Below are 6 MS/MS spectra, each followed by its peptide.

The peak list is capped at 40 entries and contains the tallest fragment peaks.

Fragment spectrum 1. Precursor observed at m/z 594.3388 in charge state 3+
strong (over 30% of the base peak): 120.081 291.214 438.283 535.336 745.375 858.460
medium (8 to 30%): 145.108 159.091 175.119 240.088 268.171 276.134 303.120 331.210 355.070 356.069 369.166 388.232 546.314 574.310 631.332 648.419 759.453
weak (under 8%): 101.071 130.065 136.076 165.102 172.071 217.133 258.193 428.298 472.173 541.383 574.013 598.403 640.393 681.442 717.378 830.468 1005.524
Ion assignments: 291.214 = y1 +K[iTRAQ4plex], 438.283 = y2 +F, 535.336 = y3 +P, 268.171 = y3 2+, 648.419 = y4 +L, 331.210 = b2 +[iTRAQ4plex]-SV, 388.232 = b3 +G, 574.310 = b4 +W, 631.332 = b5 +G, 745.375 = b6 +N, 858.460 = b7 +I, 1005.524 = b8 +F, 759.453 = y5-NH3, 546.314 = a4, 717.378 = a6, 830.468 = a7, 172.071 = int GN, 276.134 = int FQ, 101.071 = Imm-Q, 120.081 = Imm-F, 159.091 = Imm-W, 145.108 = tag ion
Putative peptide: [iTRAQ4plex]-SVGWGNIFQLPFK[iTRAQ4plex]
Probability: 0.99
Competing matches: none

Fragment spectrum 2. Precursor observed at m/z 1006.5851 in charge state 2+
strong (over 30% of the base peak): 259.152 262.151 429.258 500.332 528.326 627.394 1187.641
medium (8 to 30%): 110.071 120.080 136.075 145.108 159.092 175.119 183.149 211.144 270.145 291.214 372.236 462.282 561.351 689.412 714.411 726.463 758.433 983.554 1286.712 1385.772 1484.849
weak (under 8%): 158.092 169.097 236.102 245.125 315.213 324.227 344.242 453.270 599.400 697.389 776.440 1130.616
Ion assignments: 175.119 = y1 +R, 262.151 = y2 +S, 714.411 = y6, 983.554 = y9 +PAT, 1130.616 = y10 +F, 1187.641 = y11 +G, 1286.712 = y12 +V, 1385.772 = y13 +V, 1484.849 = y14 +V, 259.152 = b1 +[iTRAQ4plex]-N, 372.236 = b2 +I, 429.258 = b3 +G, 528.326 = b4 +V, 627.394 = b5 +V, 726.463 = b6 +V, 158.092 = y1-NH3, 245.125 = y2-NH3, 697.389 = y6-NH3, 344.242 = a2, 500.332 = a4, 599.400 = a5, 169.097 = int PA, 183.149 = int PI-CO, 211.144 = int PI, 270.145 = int PAT, 324.227 = int PII, 453.270 = int PIIE, 120.080 = Imm-F, 145.108 = tag ion
Putative peptide: [iTRAQ4plex]-NIGVVVVGFPATPIIESR
Probability: 0.99
Competing matches: none

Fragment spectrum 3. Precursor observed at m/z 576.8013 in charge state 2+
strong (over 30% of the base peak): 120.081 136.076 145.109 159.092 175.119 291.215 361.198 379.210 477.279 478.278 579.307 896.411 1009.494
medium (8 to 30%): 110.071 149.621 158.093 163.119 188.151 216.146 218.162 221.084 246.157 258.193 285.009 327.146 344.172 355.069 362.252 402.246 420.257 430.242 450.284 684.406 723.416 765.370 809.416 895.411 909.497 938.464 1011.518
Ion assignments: 175.119 = y1 +R, 895.411 = y8, 258.193 = b1 +[iTRAQ4plex]-L, 158.093 = y1-NH3, 120.081 = Imm-F, 145.109 = tag ion
Putative peptide: [iTRAQ4plex]-LMADFQAGR
Probability: 0.90
Competing matches: none

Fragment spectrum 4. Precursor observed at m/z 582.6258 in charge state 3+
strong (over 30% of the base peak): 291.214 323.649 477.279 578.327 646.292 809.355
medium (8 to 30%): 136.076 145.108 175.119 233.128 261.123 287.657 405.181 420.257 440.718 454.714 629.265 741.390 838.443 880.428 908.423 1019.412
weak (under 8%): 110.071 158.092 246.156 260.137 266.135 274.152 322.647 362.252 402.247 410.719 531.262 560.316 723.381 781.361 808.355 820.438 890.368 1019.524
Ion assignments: 291.214 = y1 +K[iTRAQ4plex], 420.257 = y2 +E, 477.279 = y3 +G, 578.327 = y4 +T, 741.390 = y5 +Y, 838.443 = y6 +P, 260.137 = b1 +[iTRAQ4plex]-D, 531.262 = b3 +RD, 266.135 = b3 2+, 646.292 = b4 +D, 323.649 = b4 2+, 809.355 = b5 +Y, 405.181 = b5 2+, 908.423 = b6 +V, 454.714 = b6 2+, 402.247 = y2-H2O, 560.316 = y4-H2O, 723.381 = y5-H2O, 820.438 = y6-H2O, 410.719 = y6-H2O 2+, 629.265 = b4-NH3, 781.361 = a5, 880.428 = a6, 233.128 = int PY-CO, 261.123 = int PY, 136.076 = Imm-Y, 145.108 = tag ion
Putative peptide: [iTRAQ4plex]-DRDDYVPYTGEK[iTRAQ4plex]
Probability: 0.99
Competing matches: none

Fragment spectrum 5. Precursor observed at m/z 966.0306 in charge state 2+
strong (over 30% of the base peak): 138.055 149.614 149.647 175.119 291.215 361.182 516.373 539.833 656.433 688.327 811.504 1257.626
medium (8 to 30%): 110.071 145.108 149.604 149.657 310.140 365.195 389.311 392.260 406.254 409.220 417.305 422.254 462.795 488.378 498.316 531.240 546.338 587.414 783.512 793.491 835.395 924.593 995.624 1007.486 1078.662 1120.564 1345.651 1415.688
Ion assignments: 175.119 = y1 +R, 361.182 = y3 +AD, 688.327 = y6 +PTE, 835.395 = y7 +F, 1007.486 = y9 +AT, 1120.564 = y10 +L, 1257.626 = y11 +H, 1415.688 = y13 +AS, 417.305 = b1 +[iTRAQ4plex]-K[iTRAQ4plex], 516.373 = b2 +V, 587.414 = b3 +A, 811.504 = b5 +SH, 924.593 = b6 +L, 995.624 = b7 +A, 498.316 = b7 2+, 656.433 = b4-H2O, 793.491 = b5-H2O, 1078.662 = b8-H2O, 539.833 = b8-H2O 2+, 389.311 = a1, 488.378 = a2, 783.512 = a5, 409.220 = int ASHL, 110.071 = Imm-H, 145.108 = tag ion
Putative peptide: [iTRAQ4plex]-K[iTRAQ4plex]VASHLATFPTEADR
Probability: 0.99
Competing matches: none

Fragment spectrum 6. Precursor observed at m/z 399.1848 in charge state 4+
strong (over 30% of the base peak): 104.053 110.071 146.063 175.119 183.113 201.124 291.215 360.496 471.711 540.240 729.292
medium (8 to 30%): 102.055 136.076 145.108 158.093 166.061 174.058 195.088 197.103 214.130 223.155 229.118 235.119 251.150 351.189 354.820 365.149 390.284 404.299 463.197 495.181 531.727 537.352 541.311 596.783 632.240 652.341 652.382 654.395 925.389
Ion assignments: 175.119 = y1 +R, 495.181 = y3 +C[Carbamidomethyl]C[Carbamidomethyl], 632.240 = y4 +H, 729.292 = y5 +P, 365.149 = y5 2+, 471.711 = y7 2+ +GR, 540.240 = y8 2+ +H, 360.496 = y8 3+, 596.783 = y9 2+ +I, 174.058 = b1 +[Acetyl]-M, 158.093 = y1-NH3, 925.389 = y7-NH3, 463.197 = y7-NH3 2+, 531.727 = y8-NH3 2+, 146.063 = a1, 195.088 = int HG, 201.124 = int EV-CO, 214.130 = int GR, 223.155 = int IH-CO, 229.118 = int EV, 235.119 = int PH, 251.150 = int IH, 351.189 = int HGR, 102.055 = Imm-E, 104.053 = Imm-M, 110.071 = Imm-H
Putative peptide: [Acetyl]-MEVIHGRPHC[Carbamidomethyl]C[Carbamidomethyl]R
Probability: 0.99
Competing matches: none

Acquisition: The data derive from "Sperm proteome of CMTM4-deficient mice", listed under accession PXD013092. The sample originates from Mus musculus. Sample details: material: sperm; itraq mix: Cmtm4 knockout and wild type. Peptides were generated by digestion with trypsin. The experiment used Q Exactive as its mass spectrometer.